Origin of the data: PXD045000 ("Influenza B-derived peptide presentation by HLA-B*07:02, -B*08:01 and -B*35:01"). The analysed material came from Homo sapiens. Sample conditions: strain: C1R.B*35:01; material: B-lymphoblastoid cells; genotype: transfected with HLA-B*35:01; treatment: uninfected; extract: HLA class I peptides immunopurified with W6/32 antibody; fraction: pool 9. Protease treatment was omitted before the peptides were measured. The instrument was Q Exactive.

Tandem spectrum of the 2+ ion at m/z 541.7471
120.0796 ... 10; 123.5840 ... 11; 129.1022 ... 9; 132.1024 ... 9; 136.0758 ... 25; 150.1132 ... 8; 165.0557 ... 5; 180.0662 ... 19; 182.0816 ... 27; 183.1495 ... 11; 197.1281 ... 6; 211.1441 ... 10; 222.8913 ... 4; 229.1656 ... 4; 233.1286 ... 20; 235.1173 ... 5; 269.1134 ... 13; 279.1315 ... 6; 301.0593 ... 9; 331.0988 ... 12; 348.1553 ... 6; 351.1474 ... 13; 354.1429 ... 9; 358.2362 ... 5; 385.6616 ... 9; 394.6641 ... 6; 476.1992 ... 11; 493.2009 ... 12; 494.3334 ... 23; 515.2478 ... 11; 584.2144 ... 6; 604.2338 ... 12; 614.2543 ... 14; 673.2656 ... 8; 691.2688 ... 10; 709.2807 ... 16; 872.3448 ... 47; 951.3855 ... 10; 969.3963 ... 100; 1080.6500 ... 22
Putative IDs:
1) IPYSEHSSY 0.99
Modifications: none | Molecular formula: C49H67N11O17 | Calculated monoisotopic mass: 1081.4716 Da | Precursor error: +7.4 ppm | Matched intensity: 58% | Protein match: DNA cross-link repair 1A protein (DCLRE1A, Q6PJP8) | Species: Homo sapiens | Residues whose order the peaks leave open: S4-E5, H6-S7
Annotation: {"y1": 182.08, "y2": 269.11, "y4": 493.20, "y6": 709.28, "y7": 872.34, "y8": 969.40, "b2": 211.14, "y5-H2O": 604.23, "y6-H2O": 691.27, "y8-H2O": 951.39, "y8-H2O(2+)": 476.20, "a2": 183.15, "internal PYS": 348.16, "internal SEH": 354.14, "internal PYSEH": 614.25, "Y immonium": 136.08}